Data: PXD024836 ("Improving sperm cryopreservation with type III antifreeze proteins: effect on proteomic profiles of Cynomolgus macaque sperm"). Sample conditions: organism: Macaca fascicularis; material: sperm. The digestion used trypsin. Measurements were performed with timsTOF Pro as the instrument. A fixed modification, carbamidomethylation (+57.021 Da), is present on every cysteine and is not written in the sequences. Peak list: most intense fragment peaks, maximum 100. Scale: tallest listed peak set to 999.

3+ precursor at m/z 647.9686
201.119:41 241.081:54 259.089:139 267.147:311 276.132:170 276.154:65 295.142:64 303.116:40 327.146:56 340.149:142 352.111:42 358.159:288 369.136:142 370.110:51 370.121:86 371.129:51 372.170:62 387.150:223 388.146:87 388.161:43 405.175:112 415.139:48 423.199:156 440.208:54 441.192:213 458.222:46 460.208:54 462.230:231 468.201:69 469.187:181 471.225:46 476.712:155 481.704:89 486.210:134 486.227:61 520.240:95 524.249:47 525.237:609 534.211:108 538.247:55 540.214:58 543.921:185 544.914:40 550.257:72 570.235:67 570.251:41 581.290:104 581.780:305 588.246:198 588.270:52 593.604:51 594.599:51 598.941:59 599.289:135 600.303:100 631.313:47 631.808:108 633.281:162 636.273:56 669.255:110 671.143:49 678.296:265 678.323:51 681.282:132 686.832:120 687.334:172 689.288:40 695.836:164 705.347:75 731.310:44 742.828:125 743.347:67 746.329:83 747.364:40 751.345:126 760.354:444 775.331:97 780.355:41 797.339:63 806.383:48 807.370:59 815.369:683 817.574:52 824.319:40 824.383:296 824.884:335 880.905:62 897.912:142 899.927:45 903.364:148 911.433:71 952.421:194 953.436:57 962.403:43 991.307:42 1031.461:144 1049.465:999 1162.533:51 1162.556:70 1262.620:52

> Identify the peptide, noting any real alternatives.
FFQEEVIPHHSEWEK
Certainty: near certain, 99%

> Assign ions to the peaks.
y8 (1049.465) | y6 (815.369) | y8++ (525.237) | y12++ (760.354) | b13-H2O++ (824.884) | a2 (267.147) | y9++ (581.780) | y13++ (824.383) | int(EEV) (358.159) | y5 (678.296) | y3 (462.230) | int(QEE) (387.150) | int(PHHSE) (588.246) | y7 (952.421) | y11-H2O++ iso1 (687.334) | int(FQ) (276.132) | y11++ (695.836) | b3 (423.199) | y7++ (476.712) | y8-H2O (1031.461) | int(EEV-H2O) (340.149) | y14++ (897.912) | int(QEE-H2O) (369.136) | int(EE) (259.089) | b5 (681.282) | y12-H2O++ (751.345) | y11-H2O++ (686.832) | int(FQE) (405.175) | int(FQEE) (534.211) | y9 (1162.556) | y7-NH3++ (468.201) | y2 (276.154) | b2 (295.142) | y6-H2O (797.339) | int(HSEW) (540.214) | int(EE-H2O) (241.081) | y10++ (631.313) | b6 (780.355)

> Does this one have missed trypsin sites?
Zero.